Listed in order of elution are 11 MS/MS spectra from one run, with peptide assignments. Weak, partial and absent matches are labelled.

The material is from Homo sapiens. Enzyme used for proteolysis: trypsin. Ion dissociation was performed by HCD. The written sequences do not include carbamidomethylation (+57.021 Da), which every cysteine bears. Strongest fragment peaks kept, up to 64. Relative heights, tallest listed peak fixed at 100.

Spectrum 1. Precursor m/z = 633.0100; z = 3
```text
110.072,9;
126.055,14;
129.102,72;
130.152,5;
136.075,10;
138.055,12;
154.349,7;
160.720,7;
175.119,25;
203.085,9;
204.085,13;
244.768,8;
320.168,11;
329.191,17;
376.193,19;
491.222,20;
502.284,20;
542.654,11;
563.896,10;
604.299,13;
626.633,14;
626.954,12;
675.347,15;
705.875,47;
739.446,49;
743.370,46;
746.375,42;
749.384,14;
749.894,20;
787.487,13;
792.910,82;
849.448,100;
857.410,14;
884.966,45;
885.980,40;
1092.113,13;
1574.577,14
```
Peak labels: 849.448 = y16^2; 792.910 = y15^2; 705.875 = y13^2; 884.966 = y17^2; 175.119 = y1; 502.284 = y4; 749.384 = y14^2
Top candidate: KALSSPAELQAAIDGNRR (confidence 0.90)
Molecular formula: C79H137N27O27
Calculated monoisotopic mass: 1896.0177 Da
Mass error: -5.0 ppm
Bonds covered: 7 of 17
Protein match: AT-rich interactive domain-containing protein 3B (ARID3B, Q8IVW6)
Order not shown by the fragments: P6-D14, G15-R17

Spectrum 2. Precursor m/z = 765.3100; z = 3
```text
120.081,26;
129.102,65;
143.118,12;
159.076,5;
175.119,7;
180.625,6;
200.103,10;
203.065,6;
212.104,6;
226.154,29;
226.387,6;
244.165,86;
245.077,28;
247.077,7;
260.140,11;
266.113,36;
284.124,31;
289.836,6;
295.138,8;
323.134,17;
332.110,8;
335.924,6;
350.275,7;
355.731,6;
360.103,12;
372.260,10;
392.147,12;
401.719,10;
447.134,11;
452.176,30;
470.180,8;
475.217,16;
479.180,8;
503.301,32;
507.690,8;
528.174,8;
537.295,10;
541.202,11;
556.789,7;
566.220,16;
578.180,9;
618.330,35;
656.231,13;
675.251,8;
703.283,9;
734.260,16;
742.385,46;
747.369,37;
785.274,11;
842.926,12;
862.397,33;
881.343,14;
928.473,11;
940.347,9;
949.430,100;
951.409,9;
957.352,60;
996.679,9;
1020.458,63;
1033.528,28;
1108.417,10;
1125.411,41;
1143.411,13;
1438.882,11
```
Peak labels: 949.430 = y8; 244.165 = y2; 129.102 = y1-H2O; 1020.458 = y9; 747.369 = y6; 266.113 = b3-H2O; 618.330 = y5; 862.397 = y7; 503.301 = y4; 284.124 = b3; 452.176 = b5-H2O; 226.154 = y2-H2O; 245.077 = ED internal; 120.081 = imm. F; 323.134 = b4-H2O; 475.217 = y8^2; 360.103 = DED internal; 392.147 = FED internal; 447.134 = SDED internal; 260.140 = MK internal; 372.260 = y3; 332.110 = SDE internal; 247.077 = DM internal; 212.104 = GPG internal; 203.065 = SD internal; 159.076 = a2
Top candidate: EGPGEEHFEDM[+15.9949]ASDEDMKPK (confidence 0.70) or EGPGEEH[+15.9949]FEDMASDEDMKPK (confidence 0.25)
Positional isomers that this scan does not fully resolve.
Protein match: AT-rich interactive domain-containing protein 3A (ARID3A, Q99856)

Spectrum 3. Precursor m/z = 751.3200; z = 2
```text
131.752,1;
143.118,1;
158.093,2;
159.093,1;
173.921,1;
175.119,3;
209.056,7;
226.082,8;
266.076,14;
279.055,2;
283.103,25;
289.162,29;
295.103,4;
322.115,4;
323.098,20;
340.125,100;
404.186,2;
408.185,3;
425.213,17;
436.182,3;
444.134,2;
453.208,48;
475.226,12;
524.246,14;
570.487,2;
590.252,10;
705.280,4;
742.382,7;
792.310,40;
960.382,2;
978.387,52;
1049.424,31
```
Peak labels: 340.125 = b4; 978.387 = y9; 453.208 = b5; 792.310 = y8; 1049.424 = y10; 289.162 = y3; 283.103 = b3; 323.098 = b4-NH3; 425.213 = a5; 266.076 = b3-NH3; 524.246 = b6; 475.226 = y5; 590.252 = y6; 226.082 = b2; 209.056 = b2-NH3; 705.280 = y7; 322.115 = b4-H2O; 436.182 = b5-NH3; 175.119 = y1; 960.382 = y9-H2O; 404.186 = y4; 158.093 = y1-NH3; 159.093 = imm. W
Top candidate: [-17.0265]-QNGGLAWSDDADGGR (confidence 0.99)
Molecular formula: C61H88N20O25
Calculated monoisotopic mass: 1500.6229 Da
Mass error: +1.7 ppm
Bonds covered: 12 of 14
Protein match: AT-rich interactive domain-containing protein 3B (ARID3B, Q8IVW6)
Order not shown by the fragments: Q1-N2

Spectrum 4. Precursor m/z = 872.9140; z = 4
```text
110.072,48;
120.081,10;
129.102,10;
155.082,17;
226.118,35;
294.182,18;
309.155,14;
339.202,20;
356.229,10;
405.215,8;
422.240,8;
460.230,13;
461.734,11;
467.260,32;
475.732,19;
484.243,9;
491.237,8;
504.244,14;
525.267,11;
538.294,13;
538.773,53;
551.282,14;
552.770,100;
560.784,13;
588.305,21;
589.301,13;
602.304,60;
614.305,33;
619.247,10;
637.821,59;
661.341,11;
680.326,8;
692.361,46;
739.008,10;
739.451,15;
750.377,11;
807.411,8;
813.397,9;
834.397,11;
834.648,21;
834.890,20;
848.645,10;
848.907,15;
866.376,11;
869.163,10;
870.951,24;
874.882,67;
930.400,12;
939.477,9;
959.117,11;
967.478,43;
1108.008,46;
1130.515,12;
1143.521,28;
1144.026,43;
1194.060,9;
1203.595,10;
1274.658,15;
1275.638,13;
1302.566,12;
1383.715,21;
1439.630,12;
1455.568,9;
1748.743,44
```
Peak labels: 552.770 = b13^2; 874.882 = y14^2; 602.304 = b14^2; 637.821 = b15^2; 110.072 = imm. H; 1108.008 = y18^2; 1748.743 = y14; 967.478 = b12; 1144.026 = y19^2 M+1; 226.118 = PQ internal; 614.305 = b7; 467.260 = PQLQ internal; 1143.521 = y19^2; 870.951 = b19^2; 834.648 = y31^4 M+1; 339.202 = PQL internal; 294.182 = y2; 155.082 = b2; 309.155 = b4; 551.282 = y4; 460.230 = PGPAH internal; 1302.566 = y10; 1130.515 = y8; 1439.630 = y11; 930.400 = y15-NH3^2; 750.377 = b17^2; 959.117 = y26^3; 834.397 = y31^4; 866.376 = y14-NH3^2; 129.102 = y1-H2O; 739.008 = y18^3; 619.247 = PPDHGD internal; 1203.595 = b14; 120.081 = imm. F; 484.243 = b12^2; 939.477 = a12; 422.240 = y3; 491.237 = PGGAAH internal; 680.326 = y5; 405.215 = y3-NH3
Top candidate: PGPGPAHPGGAAHVAPQLQPPDHGDWTYEEQFK (confidence 0.99)
Molecular formula: C158H222N44O47
Calculated monoisotopic mass: 3487.6334 Da
Mass error: -1.9 ppm
Bonds covered: 16 of 32
Protein match: AT-rich interactive domain-containing protein 3A (ARID3A, Q99856)
Order not shown by the fragments: P1-G2, P3-G4, P5-H7, P8-A12, P16-Q17, L18-Q19, P20-D22, G24-D25, W26-Y28, F32-K33

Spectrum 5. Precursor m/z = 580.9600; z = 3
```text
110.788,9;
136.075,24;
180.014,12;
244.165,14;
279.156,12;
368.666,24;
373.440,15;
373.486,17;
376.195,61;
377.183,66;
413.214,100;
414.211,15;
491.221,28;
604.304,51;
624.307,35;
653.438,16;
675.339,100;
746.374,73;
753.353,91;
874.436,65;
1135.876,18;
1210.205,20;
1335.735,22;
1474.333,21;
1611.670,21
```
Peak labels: 675.339 = y6; 746.374 = y7; 874.436 = y8; 376.195 = y3; 604.304 = y5; 491.221 = y4
Top candidate: [+42.0106]-GLSNPNELQAAIDSNR (confidence 0.90)
Molecular formula: C71H117N23O28
Calculated monoisotopic mass: 1739.8438 Da
Mass error: +8.2 ppm
Bonds covered: 6 of 15
Protein match: AT-rich interactive domain-containing protein 3A (ARID3A, Q99856)
Order not shown by the fragments: G1-L8, S14-R16

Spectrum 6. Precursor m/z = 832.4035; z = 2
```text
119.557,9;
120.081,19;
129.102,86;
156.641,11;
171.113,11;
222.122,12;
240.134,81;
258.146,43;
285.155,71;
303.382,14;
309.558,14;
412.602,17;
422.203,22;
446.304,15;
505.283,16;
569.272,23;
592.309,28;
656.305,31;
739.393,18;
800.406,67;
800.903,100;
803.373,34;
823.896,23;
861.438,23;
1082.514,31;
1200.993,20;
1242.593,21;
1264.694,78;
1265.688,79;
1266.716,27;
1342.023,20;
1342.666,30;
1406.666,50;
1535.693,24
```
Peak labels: 800.903 = prec-CH4SO^2 M+1; 129.102 = y1-H2O; 240.134 = b2-H2O; 800.406 = prec-CH4SO^2; 1406.666 = y11; 258.146 = b2; 803.373 = y6; 1082.514 = y9-CH4SO; 656.305 = y5; 1342.666 = y11-CH4SO; 592.309 = y5-CH4SO; 1535.693 = y12; 569.272 = y4; 861.438 = b7; 823.896 = prec-NH3^2; 422.203 = y3; 1242.593 = b10; 120.081 = imm. F
Top candidate: KEFLDDLFSFM[+15.9949]QK (confidence 0.99)
Molecular formula: C77H114N16O23S
Calculated monoisotopic mass: 1662.7963 Da
Mass error: -2.3 ppm
Bonds covered: 6 of 12
Order not shown by the fragments: F3-L7, M11-K13

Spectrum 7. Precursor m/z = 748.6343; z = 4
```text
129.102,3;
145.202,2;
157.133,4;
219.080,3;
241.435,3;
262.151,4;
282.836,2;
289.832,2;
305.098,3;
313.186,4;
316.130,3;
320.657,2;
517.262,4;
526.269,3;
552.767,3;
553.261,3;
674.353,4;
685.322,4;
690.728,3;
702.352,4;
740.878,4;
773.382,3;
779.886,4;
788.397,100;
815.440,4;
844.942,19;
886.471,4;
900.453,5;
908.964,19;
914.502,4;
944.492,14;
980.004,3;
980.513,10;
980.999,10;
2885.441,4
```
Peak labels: 788.397 = y14^2; 908.964 = y16^2; 844.942 = y15^2; 944.492 = y17^2; 900.453 = y16-NH3^2; 674.353 = y12^2; 262.151 = y2; 702.352 = b6; 779.886 = y14-NH3^2; 313.186 = b3; 685.322 = b6-NH3; 886.471 = b8; 157.133 = a2; 815.440 = b7; 980.004 = y18^2; 219.080 = AM[+15.9949] internal; 316.130 = PMS internal
Top candidate: ALQQNFLAM[+15.9949]AAQLPMSIRINSQASESR (confidence 0.90)
Molecular formula: C126H211N39O41S2
Calculated monoisotopic mass: 2990.5066 Da
Mass error: +0.5 ppm
Bonds covered: 11 of 26
Protein match: AT-rich interactive domain-containing protein 3A (ARID3A, Q99856)
Order not shown by the fragments: A1-Q3, Q4-F6, P14-M15, S16-E25, S26-R27

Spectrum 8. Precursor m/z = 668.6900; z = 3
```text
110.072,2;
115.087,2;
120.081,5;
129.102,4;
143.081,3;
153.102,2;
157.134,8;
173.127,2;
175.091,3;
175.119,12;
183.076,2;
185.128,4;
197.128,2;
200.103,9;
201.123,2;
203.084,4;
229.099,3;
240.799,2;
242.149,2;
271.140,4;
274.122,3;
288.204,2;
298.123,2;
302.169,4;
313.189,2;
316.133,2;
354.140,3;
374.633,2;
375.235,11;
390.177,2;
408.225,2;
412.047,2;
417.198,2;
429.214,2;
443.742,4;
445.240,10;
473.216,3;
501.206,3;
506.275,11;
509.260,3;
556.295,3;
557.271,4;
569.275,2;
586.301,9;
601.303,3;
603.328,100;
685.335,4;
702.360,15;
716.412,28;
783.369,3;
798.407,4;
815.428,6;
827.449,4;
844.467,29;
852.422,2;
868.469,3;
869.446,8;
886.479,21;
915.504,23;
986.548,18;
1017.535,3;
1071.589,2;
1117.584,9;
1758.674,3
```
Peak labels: 603.328 = y5; 844.467 = y7; 716.412 = y6; 915.504 = y8; 886.479 = b8; 986.548 = y9; 702.360 = b6; 175.119 = y1; 375.235 = y3; 506.275 = y4; 1117.584 = y10; 586.301 = y5-NH3; 200.103 = AQ internal; 869.446 = b8-NH3; 157.134 = a2; 815.428 = b7; 120.081 = imm. F; 271.140 = AAQ internal; 203.084 = AM internal; 827.449 = y7-NH3; 302.169 = y5^2; 685.335 = b6-NH3; 185.128 = b2; 798.407 = b7-NH3; 274.122 = AMA internal; 1017.535 = b9; 143.081 = AA internal; 868.469 = b8-H2O; 175.091 = AM-CO internal; 229.099 = PM internal; 115.087 = AA-CO internal; 390.177 = QNF internal; 316.133 = PMS internal; 201.123 = SI internal; 288.204 = y2; 173.127 = SI-CO internal; 313.189 = b3; 242.149 = LQ internal; 298.123 = PMS-H2O internal; 429.214 = LPMS internal
Top candidate: ALQQNFLAMAAQLPMSIR as its M+1 isotope (confidence 0.90)
Molecular formula: C88H147N25O24S2
Calculated monoisotopic mass: 2002.0492 Da
Bonds covered: 14 of 17
Protein match: AT-rich interactive domain-containing protein 3A (ARID3A, Q99856)
Order not shown by the fragments: A1-L2, Q4-F6

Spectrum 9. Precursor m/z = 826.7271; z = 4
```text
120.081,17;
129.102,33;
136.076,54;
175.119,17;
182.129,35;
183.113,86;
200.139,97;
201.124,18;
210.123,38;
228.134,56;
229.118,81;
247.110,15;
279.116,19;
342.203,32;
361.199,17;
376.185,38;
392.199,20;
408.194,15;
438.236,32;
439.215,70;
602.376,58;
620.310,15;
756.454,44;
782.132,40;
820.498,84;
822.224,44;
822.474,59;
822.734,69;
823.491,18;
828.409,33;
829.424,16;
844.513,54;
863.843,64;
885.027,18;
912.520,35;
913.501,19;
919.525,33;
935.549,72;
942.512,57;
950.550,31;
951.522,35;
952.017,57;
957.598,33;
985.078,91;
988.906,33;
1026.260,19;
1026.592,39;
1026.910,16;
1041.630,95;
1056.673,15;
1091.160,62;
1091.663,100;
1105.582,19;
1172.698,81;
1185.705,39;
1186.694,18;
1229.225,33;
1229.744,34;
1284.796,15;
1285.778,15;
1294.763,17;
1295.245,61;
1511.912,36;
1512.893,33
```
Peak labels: 1091.663 = y19^2 M+1; 200.139 = a2; 1041.630 = y18^2; 985.078 = y17^2; 183.113 = VT-H2O internal; 820.498 = y14^2; 1172.698 = y20^2; 229.118 = LD internal; 935.549 = y16^2; 439.215 = b4-NH3; 1091.160 = y19^2; 822.474 = prec-NH3^4; 602.376 = y4; 942.512 = b8-H2O; 228.134 = b2; 844.513 = y6; 136.076 = imm. Y; 756.454 = y13^2; 822.224 = prec-H2O^4; 782.132 = y20^3; 1185.705 = y9; 1026.592 = y26^3 M+1; 376.185 = DLF internal; 210.123 = b2-H2O; 1511.912 = y13; 912.520 = y23^3; 957.598 = y7; 1229.225 = y21^2; 342.203 = LDL internal; 438.236 = b4-H2O; 392.199 = LFM internal; 1026.260 = y26^3; 1105.582 = b9-H2O; 279.116 = FM internal; 201.124 = VT internal; 885.027 = y15^2; 361.199 = y2; 1294.763 = y22^2; 120.081 = imm. F; 175.119 = y1; 829.424 = b7-H2O; 408.194 = MLY internal; 1284.796 = y10; 1056.673 = y8
Top candidate: QVLDLFMLYVLVTEKGGLVEVINKKLWR (confidence 0.99)
Molecular formula: C156H255N37O39S
Calculated monoisotopic mass: 3302.8829 Da
Mass error: -1.1 ppm
Bonds covered: 20 of 27
Protein match: AT-rich interactive domain-containing protein 3A (ARID3A, Q99856)
Order not shown by the fragments: Q1-V2, L3-L5, G16-L18, N23-K24, K25-L26

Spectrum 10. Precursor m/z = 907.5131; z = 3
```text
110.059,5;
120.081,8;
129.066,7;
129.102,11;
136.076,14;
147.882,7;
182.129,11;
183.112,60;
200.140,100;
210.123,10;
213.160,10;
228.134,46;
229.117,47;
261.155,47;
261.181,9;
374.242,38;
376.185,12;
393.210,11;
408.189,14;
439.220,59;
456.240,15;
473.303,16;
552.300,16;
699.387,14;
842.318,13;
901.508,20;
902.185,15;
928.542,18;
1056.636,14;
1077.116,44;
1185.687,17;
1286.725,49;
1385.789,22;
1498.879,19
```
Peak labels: 200.140 = a2; 439.220 = b4-NH3; 1286.725 = y12; 229.117 = LD internal; 261.155 = y2; 228.134 = b2; 374.242 = y3; 1385.789 = y13; 901.508 = prec-H2O^3; 1498.879 = y14; 928.542 = y9; 1185.687 = y11; 552.300 = b5-NH3; 473.303 = y4; 456.240 = b4; 136.076 = imm. Y; 1056.636 = y10; 376.185 = DLF internal; 129.102 = y1-H2O; 213.160 = VL internal; 210.123 = b2-H2O; 120.081 = imm. F
Top candidate: QVLDLFMLYVLVTEKGGLVEVINK (confidence 0.90)
Molecular formula: C127H210N28O35S
Calculated monoisotopic mass: 2719.5234 Da
Mass error: -2.2 ppm
Bonds covered: 11 of 23
Protein match: AT-rich interactive domain-containing protein 3A (ARID3A, Q99856)
Order not shown by the fragments: Q1-V2, L3-D4, L5-V10, G16-E20, N23-K24

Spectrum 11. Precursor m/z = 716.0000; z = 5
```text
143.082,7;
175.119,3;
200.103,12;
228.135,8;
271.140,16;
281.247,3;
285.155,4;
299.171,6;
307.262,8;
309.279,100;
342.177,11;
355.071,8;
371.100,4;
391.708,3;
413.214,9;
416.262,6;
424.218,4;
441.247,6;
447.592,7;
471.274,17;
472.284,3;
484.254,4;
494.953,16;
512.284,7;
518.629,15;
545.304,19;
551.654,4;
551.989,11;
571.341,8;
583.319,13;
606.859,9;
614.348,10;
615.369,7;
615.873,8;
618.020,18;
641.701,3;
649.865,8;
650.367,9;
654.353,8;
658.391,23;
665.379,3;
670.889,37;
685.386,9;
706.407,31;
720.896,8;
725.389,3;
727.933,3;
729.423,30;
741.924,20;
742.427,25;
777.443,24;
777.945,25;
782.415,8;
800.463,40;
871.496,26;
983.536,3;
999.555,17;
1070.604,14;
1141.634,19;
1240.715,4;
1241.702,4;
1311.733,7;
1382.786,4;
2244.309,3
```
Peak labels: 800.463 = y7; 670.889 = b14^2; 706.407 = b15^2; 729.423 = y6; 871.496 = y8; 742.427 = b16^2 M+1; 777.945 = b17^2 M+1; 777.443 = b17^2; 658.391 = y5; 741.924 = b16^2; 545.304 = y4; 1141.634 = y11; 999.555 = y9; 271.140 = AAQ internal; 1070.604 = y10; 200.103 = AQ internal; 342.177 = AAQA internal; 606.859 = b13^2; 228.135 = VQ internal; 571.341 = b12^2; 1311.733 = y13; 143.082 = AA internal; 299.171 = AVQ internal; 416.262 = y3; 285.155 = AAAA internal; 1382.786 = y14; 1240.715 = y12; 175.119 = y1
Top candidate: LPVSLAGHPVVAAQAAAVQAAAAQAAVAAQAAALEQLR as its M+1 isotope (confidence 0.75) or LPVSLAGHPVVAAQAAAVQ[+0.9840]AAAAQAAVAAQAAALEQLR (confidence 0.10) or LPVSLAGHPVVAAQAAAVQAAAAQ[+0.9840]AAVAAQAAALEQLR (confidence 0.05)
Protein match: AT-rich interactive domain-containing protein 3A (ARID3A, Q99856)